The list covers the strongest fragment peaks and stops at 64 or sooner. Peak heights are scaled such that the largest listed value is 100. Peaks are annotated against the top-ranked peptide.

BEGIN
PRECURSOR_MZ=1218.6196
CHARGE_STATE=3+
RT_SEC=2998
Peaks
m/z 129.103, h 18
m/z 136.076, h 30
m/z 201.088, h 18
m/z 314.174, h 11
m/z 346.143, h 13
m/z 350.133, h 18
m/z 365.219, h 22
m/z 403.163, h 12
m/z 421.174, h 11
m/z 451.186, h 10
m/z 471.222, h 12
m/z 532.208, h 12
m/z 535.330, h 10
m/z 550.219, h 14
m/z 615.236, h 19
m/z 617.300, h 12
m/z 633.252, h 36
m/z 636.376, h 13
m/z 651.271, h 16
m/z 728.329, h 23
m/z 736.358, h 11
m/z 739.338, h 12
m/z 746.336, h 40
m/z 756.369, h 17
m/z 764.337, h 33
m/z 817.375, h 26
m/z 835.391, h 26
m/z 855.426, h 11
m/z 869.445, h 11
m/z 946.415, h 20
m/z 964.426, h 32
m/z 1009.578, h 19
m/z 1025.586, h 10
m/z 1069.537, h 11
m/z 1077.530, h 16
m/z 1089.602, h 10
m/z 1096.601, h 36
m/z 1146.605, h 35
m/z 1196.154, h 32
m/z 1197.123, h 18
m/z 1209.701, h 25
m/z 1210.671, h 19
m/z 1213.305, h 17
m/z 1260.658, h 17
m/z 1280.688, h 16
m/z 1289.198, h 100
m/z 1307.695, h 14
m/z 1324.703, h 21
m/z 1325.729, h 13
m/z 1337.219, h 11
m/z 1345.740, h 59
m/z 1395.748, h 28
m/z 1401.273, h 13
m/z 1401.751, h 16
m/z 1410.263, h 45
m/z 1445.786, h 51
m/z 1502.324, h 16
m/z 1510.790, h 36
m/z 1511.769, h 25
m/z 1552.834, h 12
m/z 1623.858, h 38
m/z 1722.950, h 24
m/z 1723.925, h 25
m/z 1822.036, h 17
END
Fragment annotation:
365.219: y3
535.330: y5
636.376: y6
1009.578: y10
1096.601: y11
1209.701: y12
1324.703: y13
1395.748: y14
1510.790: y15
1623.858: y16
1722.950: y17
1822.036: y18
1089.602: y21++
1146.605: y22++
1196.154: y23++
1260.658: y24++
1289.198: y25++
1345.740: y26++
1410.263: y27++
1445.786: y28++
1502.324: y29++
1552.834: y30++
201.088: b2
421.174: b4
550.219: b5
651.271: b6
764.337: b7
835.391: b8
964.426: b9
1077.530: b10
129.103: y1-H2O
1307.695: y13-NH3
1280.688: y25-NH3++
1337.219: y26-NH3++
1401.751: y27-NH3++
346.143: b3-H2O
403.163: b4-H2O
532.208: b5-H2O
633.252: b6-H2O
746.336: b7-H2O
817.375: b8-H2O
946.415: b9-H2O
736.358: a7
314.174: internal LAE
451.186: internal YGET
471.222: internal NENI
136.076: immonium Y
Best candidate: EAYGETLAELGEVNENIVVLDADLSGSTKTGIFAK, 0.50; or EAYGETLAEIGEVNENIVVLDADLSGSTKTGIFAK, 0.50
These differ only by I and L, which have the same mass.
Observed mass: 3652.837 Da

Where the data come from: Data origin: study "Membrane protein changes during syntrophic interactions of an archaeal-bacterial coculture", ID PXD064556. The study's record names Nitratidesulfovibrio vulgaris str. Hildenborough and Methanococcus maripaludis S2. Conditions of this sample: treatment: monoculture; material: whole cells; medium: CCMA medium, anaerobic, 37 °C; time: stationary phase. Enzyme used for proteolysis: trypsin. MS/MS on Orbitrap Exploris 480, fragmentation by HCD.